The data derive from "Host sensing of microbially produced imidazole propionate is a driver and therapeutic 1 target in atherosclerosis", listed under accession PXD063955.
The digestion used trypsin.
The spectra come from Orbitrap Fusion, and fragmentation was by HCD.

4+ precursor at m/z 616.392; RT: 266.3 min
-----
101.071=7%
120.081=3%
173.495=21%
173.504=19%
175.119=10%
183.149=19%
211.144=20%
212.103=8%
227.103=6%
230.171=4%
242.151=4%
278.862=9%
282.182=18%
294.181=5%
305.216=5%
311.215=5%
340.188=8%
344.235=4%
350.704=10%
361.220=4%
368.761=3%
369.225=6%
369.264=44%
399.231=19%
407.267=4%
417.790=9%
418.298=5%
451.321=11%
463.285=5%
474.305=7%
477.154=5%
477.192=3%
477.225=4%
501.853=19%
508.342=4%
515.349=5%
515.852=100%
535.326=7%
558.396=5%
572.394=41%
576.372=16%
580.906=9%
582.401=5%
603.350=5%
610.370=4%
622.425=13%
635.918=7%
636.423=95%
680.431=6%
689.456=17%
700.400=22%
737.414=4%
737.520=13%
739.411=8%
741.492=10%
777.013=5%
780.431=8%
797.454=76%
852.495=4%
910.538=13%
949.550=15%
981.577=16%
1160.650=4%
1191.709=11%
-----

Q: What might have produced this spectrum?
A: (+304.21)-K(+304.21)PPVLQPLALPPELSVR
Reliability: confident
Lower-ranked matches: none in contention

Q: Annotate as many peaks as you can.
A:
- 175.119: y1
- 361.220: y3
- 474.305: y4
- 603.350: y5
- 700.400: y6
- 350.704: y6²⁺
- 797.454: y7
- 399.231: y7²⁺
- 910.538: y8
- 981.577: y9
- 1191.709: y11
- 737.520: b1
- 369.264: b1²⁺
- 417.790: b2²⁺
- 515.852: b4²⁺
- 572.394: b5²⁺
- 636.423: b6²⁺
- 741.492: b8²⁺
- 777.013: b9²⁺
- 780.431: y7-NH3
- 183.149: internal PL-CO
- 211.144: internal PL
- 227.103: internal PE
- 242.151: internal LQ
- 282.182: internal PLA
- 294.181: internal PPV
- 340.188: internal PEL
- 407.267: internal PPVL
- 535.326: internal PPVLQ
- 101.071: immonium Q
- 305.216: intact tag

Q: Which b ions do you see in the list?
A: b1, b2, b4, b5, b6, b8 and b9.